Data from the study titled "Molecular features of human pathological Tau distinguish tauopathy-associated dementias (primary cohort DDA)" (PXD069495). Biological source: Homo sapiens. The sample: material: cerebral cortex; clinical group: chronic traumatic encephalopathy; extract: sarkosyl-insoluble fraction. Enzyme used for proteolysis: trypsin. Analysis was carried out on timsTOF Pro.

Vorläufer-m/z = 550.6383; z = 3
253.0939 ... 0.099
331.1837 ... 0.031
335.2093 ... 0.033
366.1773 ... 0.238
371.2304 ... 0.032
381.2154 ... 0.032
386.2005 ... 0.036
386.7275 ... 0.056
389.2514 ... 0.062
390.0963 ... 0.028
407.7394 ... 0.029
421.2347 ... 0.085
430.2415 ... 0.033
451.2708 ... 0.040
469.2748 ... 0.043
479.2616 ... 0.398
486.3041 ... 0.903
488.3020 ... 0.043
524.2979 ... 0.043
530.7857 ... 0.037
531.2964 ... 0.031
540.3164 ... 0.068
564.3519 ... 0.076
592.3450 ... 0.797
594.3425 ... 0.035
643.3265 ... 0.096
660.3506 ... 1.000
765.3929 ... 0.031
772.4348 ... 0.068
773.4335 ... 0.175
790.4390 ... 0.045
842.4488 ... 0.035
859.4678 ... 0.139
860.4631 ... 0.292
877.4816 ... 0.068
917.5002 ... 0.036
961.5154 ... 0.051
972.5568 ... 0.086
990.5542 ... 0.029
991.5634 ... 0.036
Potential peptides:
#1 DHILLPTSIC[Propionamide]PITR 99%
Elemental formula: C73H124N20O21S
Monoisotopic mass: 1648.8971 Da
Mass error: -2.4 ppm
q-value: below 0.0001
Protein: Diacylglycerol kinase gamma (DGKG, P49619)
Organism: Homo sapiens
Precursor neutral mass: 1648.893 Da
Order taken from the database: D1-H2, I12-R14
Identified fragments:
b2: 253.0939
b3: 366.1773
y3: 389.2514
b8-H2O^2+: 430.2415
y4-NH3: 469.2748
b4: 479.2616
y4: 486.3041
a5: 564.3519
b5: 592.3450
y5-NH3: 643.3265
y5: 660.3506
b7-H2O: 772.4348
y6: 773.4335
b7: 790.4390
y7-H2O: 842.4488
b8-H2O: 859.4678
y7: 860.4631
b8: 877.4816
y8: 961.5154
b9-H2O: 972.5568
b9: 990.5542
b9 iso1: 991.5634